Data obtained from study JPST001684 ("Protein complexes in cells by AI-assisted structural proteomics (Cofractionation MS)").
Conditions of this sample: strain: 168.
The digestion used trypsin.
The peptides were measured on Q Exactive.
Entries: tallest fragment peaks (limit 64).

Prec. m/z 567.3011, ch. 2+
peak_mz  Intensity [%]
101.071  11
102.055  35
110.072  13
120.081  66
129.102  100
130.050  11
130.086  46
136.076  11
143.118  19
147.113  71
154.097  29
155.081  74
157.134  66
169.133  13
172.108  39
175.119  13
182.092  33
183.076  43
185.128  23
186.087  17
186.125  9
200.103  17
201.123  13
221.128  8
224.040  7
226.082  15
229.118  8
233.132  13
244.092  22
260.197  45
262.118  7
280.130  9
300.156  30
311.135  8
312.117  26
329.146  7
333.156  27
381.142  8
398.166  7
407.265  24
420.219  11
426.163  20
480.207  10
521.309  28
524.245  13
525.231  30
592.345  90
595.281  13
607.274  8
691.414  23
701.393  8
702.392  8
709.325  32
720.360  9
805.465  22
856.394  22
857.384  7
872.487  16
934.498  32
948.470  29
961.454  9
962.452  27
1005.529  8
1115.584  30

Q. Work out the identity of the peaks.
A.
mz,ion
147.113,y1 +K
260.197,y2 +L
407.265,y3 +F
521.309,y4 +N
592.345,y5 +A
691.414,y6 +V
934.498,y8 +EN
1005.529,y9 +A
200.103,b2 +QA
329.146,b3 +E
129.102,y1-H2O
130.086,y1-NH3
182.092,b2-H2O
183.076,b2-NH3
311.135,b3-H2O
312.117,b3-NH3
426.163,b4-NH3
524.245,b5-H2O
525.231,b5-NH3
595.281,b6-H2O
709.325,b7-H2O
856.394,b8-H2O
857.384,b8-NH3
101.071,a1
172.108,a2
186.087,int AN
226.082,int EN-H2O
244.092,int EN
262.118,int NF
333.156,int ANF
102.055,E immonium
120.081,F immonium

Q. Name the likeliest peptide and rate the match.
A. QAENVANFLK [99%]

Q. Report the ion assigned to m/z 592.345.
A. The identity of the m/z 592.345 peak is y5: the last 5 residues (ANFLK), charge 1+.

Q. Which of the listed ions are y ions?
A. y1, y2, y3, y4, y5, y6, y8 and y9.

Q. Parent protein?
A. Single-stranded DNA-binding protein A (ssbA, P37455), residues 57 to 66.

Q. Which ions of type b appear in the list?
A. b2 and b3.